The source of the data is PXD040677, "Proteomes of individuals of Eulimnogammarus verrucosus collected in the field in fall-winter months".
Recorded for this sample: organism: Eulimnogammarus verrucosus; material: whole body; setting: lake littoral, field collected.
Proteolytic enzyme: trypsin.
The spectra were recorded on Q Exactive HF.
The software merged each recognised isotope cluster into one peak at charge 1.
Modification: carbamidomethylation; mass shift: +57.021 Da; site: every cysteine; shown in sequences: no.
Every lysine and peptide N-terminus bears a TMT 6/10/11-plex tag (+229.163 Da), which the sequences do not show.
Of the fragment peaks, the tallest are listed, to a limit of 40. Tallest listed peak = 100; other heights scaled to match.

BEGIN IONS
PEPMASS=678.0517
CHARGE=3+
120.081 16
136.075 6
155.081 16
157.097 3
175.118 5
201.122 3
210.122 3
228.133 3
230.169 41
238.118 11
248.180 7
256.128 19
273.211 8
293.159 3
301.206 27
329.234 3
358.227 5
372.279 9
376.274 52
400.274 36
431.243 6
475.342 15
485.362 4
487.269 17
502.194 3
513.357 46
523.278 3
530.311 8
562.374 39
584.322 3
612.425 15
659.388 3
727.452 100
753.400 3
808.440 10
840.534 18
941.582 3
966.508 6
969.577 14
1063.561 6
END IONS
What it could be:
1) AVLVDLEPGTMDSVK: 0.99
PTMs: only the fixed ones; Formula: C84[13C]8H156N18[15N]2O28S; Calculated mass: 2031.1328 Da; Mass error: +0.2 ppm; Bonds covered: 12 of 14; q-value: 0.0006; Measured neutral mass: 2031.133 Da
Annotation:
- 376.274: y(1)
- 475.342: y(2)
- 562.374: y(3)
- 808.440: y(5)
- 966.508: y(7)
- 1063.561: y(8)
- 301.206: b(1)
- 400.274: b(2)
- 513.357: b(3)
- 612.425: b(4)
- 727.452: b(5)
- 840.534: b(6)
- 969.577: b(7)
- 659.388: y(4)-H2O
- 523.278: y(8)-H2O²⁺
- 273.211: a(1)
- 372.279: a(2)
- 485.362: a(3)
- 941.582: a(7)
- 155.081: int. PG
- 238.118: int. PGT-H2O
- 256.128: int. PGT
- 502.194: int. PGTMD
- 230.169: whole tag